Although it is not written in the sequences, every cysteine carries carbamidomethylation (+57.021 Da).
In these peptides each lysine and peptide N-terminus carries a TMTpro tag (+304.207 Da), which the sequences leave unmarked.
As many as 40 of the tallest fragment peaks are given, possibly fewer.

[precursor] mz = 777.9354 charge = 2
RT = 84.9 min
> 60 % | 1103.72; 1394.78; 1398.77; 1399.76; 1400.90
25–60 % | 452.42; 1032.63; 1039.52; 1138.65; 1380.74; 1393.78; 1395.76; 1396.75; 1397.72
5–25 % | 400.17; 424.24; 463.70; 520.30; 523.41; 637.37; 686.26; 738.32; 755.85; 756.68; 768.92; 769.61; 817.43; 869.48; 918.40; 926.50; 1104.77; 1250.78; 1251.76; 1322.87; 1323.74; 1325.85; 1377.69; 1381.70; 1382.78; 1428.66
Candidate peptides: {"FANTMGLVIER": "99%"}
Elemental formula: C63[13C]7H116N16[15N]2O19S
Monoisotopic mass: 1553.8560 Da
Mass error: +0.1 ppm
Matched intensity: 37%
Backbone bonds with an ion: 9 of 10
Taxon: Mus musculus
Peak labels: 424.24 -> a1+, 452.42 -> b1+, 523.41 -> b2+, 637.37 -> b3+, 686.26 -> y6+, 738.32 -> b4+, 768.92 -> p-H2O++, 817.43 -> y7+, 869.48 -> b5+, 918.40 -> y8+, 926.50 -> b6+, 1032.63 -> y9+, 1039.52 -> b7+, 1103.72 -> y10+, 1104.77 -> y10+ isotope, 1138.65 -> b8+, 1380.74 -> b10+, 1381.70 -> b10+ isotope

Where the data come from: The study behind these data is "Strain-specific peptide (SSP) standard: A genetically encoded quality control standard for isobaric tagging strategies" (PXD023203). The sample originates from Mus musculus. Sample details: material: liver; mixed channels: liver from 8 mouse strains (129S1/SvImJ, A/J, C57BL/6J, CAST/EiJ, NOD/ShiLtJ, NZO/HlLtJ, PWK/PhJ, WSB/EiJ). Proteolysis: trypsin. Tandem mass spectra were obtained on Orbitrap Eclipse by means of CID fragmentation. The fragment scans are low resolution (about ±0.5 m/z).